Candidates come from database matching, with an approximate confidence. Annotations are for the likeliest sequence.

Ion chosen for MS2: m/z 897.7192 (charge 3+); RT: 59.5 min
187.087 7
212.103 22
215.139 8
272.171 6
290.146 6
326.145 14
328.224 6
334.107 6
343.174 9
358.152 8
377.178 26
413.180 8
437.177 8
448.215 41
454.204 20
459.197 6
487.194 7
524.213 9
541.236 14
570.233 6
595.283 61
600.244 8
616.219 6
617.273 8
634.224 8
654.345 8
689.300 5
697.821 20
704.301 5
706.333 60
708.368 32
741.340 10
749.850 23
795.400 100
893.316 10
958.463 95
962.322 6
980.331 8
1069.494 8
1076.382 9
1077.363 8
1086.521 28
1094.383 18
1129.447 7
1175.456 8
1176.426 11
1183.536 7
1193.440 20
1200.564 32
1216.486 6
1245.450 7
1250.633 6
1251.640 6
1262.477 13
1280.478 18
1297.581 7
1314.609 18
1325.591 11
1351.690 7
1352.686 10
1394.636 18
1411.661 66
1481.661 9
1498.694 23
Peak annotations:
* 290.15 = y2 +DR
* 377.18 = y3 +S
* 448.22 = y4 +A
* 595.28 = y5 +F
* 708.37 = y6 +L
* 795.40 = y7 +S
* 958.46 = y8 +Y
* 1086.52 = y9 +Q
* 1200.56 = y10 +N
* 1314.61 = y11 +N
* 1411.66 = y12 +P
* 706.33 = y12++
* 1498.69 = y13 +S
* 749.85 = y13++
* 358.15 = b4
* 487.19 = b5 +E
* 634.22 = b6 +M(+15.99)
* 893.32 = b9 +GSD
* 1094.38 = b11 +SN
* 1280.48 = b13 +VS
* 1069.49 = y9-NH3
* 1183.54 = y10-NH3
* 1297.58 = y11-NH3
* 1394.64 = y12-NH3
* 697.82 = y12-NH3++
* 1481.66 = y13-NH3
* 741.34 = y13-NH3++
* 570.23 = b6-CH4SO
* 616.22 = b6-H2O
* 1076.38 = b11-H2O
* 1077.36 = b11-NH3
* 1176.43 = b12-NH3
* 1216.49 = b13-CH4SO
* 1262.48 = b13-H2O
* 459.20 = a5
* 212.10 = PN internal
* 326.15 = PNN internal
* 334.11 = GEM(+15.99) internal
* 413.18 = SPNN internal
* 454.20 = PNNQ internal
* 704.30 = PNNQYS internal
Candidate sequences: {"GGWGEM(+15.99)GSDSNVSPNNQYSLFASDR": 0.99}
Modified residues: oxidation on M6; Formula: C112H163N33O43S; Explained intensity: 82%; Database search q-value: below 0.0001; Measured neutral mass: 2690.136 Da

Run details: Sample from Maribacter sp. MAR_2009_72. Enzyme: trypsin. Spectra from Q Exactive HF, fragmentation method HCD.